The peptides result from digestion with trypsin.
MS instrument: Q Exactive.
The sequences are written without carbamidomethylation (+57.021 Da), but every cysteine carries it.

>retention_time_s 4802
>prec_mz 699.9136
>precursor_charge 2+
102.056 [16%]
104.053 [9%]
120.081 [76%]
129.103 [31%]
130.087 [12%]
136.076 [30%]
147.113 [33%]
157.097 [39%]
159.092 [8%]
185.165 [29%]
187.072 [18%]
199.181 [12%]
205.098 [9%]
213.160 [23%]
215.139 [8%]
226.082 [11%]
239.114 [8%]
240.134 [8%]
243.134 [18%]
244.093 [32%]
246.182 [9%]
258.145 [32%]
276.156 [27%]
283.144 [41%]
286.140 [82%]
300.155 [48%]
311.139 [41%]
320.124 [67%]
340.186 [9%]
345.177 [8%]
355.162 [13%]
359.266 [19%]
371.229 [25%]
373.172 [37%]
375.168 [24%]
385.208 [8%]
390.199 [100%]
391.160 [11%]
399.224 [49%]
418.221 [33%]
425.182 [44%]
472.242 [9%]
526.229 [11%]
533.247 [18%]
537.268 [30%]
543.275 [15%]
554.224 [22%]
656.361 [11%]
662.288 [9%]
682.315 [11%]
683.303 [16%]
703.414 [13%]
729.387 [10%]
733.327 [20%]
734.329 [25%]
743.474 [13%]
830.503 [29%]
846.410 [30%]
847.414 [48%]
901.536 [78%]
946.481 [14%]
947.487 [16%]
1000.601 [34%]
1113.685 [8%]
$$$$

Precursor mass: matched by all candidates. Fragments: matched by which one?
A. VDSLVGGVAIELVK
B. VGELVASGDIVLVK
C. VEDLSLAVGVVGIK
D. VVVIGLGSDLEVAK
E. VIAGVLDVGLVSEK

The answer is B. Matched b and y fragment ions: 3 for A, 12 for B, 1 for C, 1 for D and 3 for E.

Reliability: confident, 99%
What each peak is:
102.056 immonium E
129.103 a2
130.087 y1-17
147.113 y1
157.097 b2
246.182 y2
258.145 a3
286.140 b3
300.155 int GEL
359.266 y3
371.229 a4
373.172 int SGDI
385.208 int GDIV
399.224 b4
656.361 b7
743.474 y7
830.503 y8
901.536 y9
1000.601 y10
1113.685 y11